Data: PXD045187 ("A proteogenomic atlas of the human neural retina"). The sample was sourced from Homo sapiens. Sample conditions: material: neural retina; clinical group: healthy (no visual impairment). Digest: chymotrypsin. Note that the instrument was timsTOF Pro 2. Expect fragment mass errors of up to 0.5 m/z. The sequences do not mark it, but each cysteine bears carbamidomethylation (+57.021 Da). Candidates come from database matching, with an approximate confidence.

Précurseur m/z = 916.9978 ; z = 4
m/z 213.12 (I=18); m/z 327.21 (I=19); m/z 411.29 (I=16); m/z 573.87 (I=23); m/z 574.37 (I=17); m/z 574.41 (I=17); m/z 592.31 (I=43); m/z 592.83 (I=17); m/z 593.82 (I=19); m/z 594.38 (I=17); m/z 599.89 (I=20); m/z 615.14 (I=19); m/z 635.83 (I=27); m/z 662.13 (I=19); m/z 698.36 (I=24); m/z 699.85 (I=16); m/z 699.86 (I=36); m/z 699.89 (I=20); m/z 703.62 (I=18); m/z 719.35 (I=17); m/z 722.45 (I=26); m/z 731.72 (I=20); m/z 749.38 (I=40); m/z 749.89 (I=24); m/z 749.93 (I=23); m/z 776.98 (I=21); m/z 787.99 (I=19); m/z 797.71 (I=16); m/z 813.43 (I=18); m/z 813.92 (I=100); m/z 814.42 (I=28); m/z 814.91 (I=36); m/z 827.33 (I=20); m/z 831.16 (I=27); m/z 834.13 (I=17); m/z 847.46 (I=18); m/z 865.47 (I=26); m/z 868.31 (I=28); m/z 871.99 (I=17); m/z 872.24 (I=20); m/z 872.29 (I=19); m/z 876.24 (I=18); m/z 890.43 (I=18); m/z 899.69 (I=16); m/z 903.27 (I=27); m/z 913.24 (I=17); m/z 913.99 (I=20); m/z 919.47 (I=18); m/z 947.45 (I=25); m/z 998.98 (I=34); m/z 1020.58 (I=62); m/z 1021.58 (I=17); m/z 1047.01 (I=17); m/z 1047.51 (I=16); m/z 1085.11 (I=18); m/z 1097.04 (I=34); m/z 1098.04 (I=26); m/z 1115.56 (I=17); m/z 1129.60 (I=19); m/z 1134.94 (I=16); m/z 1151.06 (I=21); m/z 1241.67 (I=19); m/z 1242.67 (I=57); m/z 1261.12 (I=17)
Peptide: LGNRDYIDHVSQVQPVDGVVLVDPDLVKGKKVY
Probability correct: 0.99
Other candidates: nothing close
Modifications: none
Calculated monoisotopic mass: 3663.9624 Da
Error: -0.1 ppm
Explained intensity: 37%
Cleavages seen: 14 of 32
Source protein: S-arrestin (SAG, P10523)
Location: 30-62
Organism: Homo sapiens
Neutral mass: 3663.962 Da
Order not shown by the fragments: L1-Y6, I7-D8, H9-V10, P15-D17, G18-V19, L21-D23, P24-L26, G29-Y33
Peak identities: 411.29 y7++; 573.87 y10++; 592.31 b10++; 594.38 y5; 635.83 b11++; 699.86 b12++; 719.35 b6; 722.45 y6; 749.38 b13++; 813.43 b14++; 814.42 b7-H2O; 865.47 y16++; 919.47 a8; 947.45 b8; 1020.58 y19++; 1047.01 b19++; 1085.11 y20++; 1097.04 b20++; 1241.67 y23++; 1242.67 a11